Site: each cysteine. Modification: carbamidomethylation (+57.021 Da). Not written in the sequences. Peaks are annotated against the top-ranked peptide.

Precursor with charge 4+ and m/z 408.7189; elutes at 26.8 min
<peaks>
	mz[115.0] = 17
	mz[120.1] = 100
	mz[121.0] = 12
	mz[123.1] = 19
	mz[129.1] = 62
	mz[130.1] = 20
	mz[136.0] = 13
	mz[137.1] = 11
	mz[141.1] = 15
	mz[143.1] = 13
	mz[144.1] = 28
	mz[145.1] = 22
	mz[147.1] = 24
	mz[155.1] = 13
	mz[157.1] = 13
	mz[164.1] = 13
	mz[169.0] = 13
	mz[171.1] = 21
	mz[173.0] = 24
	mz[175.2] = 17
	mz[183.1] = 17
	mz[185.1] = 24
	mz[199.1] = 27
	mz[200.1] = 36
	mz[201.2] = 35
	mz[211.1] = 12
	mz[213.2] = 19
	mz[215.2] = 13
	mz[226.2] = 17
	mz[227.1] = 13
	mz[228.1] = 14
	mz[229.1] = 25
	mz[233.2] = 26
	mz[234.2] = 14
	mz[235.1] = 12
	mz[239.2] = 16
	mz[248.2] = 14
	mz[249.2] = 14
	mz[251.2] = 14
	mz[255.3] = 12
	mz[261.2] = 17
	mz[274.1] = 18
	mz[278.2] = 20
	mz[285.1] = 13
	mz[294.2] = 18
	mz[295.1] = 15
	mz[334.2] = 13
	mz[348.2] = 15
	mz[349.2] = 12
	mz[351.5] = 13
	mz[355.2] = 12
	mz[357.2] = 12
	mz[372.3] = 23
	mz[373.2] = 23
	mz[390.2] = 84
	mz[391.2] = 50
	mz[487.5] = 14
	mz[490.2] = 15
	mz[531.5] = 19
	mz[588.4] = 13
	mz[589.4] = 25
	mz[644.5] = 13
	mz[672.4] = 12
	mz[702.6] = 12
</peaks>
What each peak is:
  147.1 y1 +K
  294.2 y2 +F
  261.2 b2 +FI
  129.1 y1-H2O
  233.2 a2 or y4 2+
  390.2 y3-H2O or b10 3+
  120.1 immonium F
First choice: FINIGLKDEHGNFK
Confidence: strong
Monoisotopic mass: 1630.8467 Da; Error: -0.2 ppm; Explained intensity: 25%; Cleavages seen: 3 of 13; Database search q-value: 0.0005; Source protein: Glutamate--cysteine ligase (gshA, P57485); Protein positions: 274-287; Observed mass: 1630.846 Da

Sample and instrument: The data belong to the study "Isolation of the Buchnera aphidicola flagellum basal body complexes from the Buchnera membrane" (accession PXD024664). The sample was sourced from Buchnera aphidicola str. APS (Acyrthosiphon pisum). Recorded for this sample: strain: APS (symbiont of Acyrthosiphon pisum); material: Buchnera cells isolated from pea aphids; host: Acyrthosiphon pisum line LSR1, 4th instar. Enzyme used for proteolysis: trypsin. The mass spectrometer used for acquisition was Orbitrap Fusion. Expect fragment mass errors of up to 0.5 m/z.